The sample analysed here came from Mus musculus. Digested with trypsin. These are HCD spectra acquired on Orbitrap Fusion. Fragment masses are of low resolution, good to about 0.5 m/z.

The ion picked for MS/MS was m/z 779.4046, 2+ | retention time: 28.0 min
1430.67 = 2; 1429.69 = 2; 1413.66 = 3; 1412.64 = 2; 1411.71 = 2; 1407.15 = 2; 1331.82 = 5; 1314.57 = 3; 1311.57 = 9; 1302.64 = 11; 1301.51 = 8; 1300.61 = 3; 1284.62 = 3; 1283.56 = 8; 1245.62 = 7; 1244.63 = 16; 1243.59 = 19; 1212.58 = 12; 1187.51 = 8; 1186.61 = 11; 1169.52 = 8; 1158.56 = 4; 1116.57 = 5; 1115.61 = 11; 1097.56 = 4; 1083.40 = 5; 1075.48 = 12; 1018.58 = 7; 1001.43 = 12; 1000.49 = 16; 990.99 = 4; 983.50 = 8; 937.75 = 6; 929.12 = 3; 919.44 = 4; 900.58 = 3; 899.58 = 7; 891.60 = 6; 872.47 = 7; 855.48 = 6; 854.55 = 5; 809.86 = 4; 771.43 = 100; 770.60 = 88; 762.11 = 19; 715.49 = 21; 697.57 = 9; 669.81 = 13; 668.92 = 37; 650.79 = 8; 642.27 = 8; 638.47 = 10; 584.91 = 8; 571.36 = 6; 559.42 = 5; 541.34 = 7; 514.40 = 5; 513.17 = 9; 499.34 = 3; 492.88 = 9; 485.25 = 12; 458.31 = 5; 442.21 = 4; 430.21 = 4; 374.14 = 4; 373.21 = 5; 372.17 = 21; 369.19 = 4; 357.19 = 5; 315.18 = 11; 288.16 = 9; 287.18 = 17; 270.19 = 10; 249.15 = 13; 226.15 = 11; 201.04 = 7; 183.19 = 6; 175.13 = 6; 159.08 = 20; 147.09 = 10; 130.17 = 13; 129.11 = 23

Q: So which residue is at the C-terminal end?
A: Lysine, written K.

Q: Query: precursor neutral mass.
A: 1556.795 Da, i.e. (m/z − 1.00728) × 2.

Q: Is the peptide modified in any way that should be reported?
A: No, none.

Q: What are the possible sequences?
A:
#1 QWGWTQGRWPKK (0.99)

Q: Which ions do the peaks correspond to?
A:
* 771.43 = y6
* 770.60 = precursor-18(2+)
* 129.11 = y1-18
* 372.17 = b3 or y3
* 715.49 = y11(2+)
* 159.08 = imm. W
* 1243.59 = y10
* 287.18 = a2
* 1000.49 = b8 or y8
* 1244.63 = y10 13C
* 1186.61 = y9
* 315.18 = b2
* 147.09 = y1
* 983.50 = y8-17 or b8-17
* 1283.56 = b10
* 1187.51 = y9 13C
* 642.27 = b5-17
* 899.58 = y7
* 1158.56 = a9
* 900.58 = y7 13C
* 1284.62 = b10 13C
* 1429.69 = y11
* 1430.67 = y11 13C

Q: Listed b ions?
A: b2 and b10.

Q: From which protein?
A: Large ribosomal subunit protein uL22 (Rpl17, Q9CPR4), residues 75 to 86.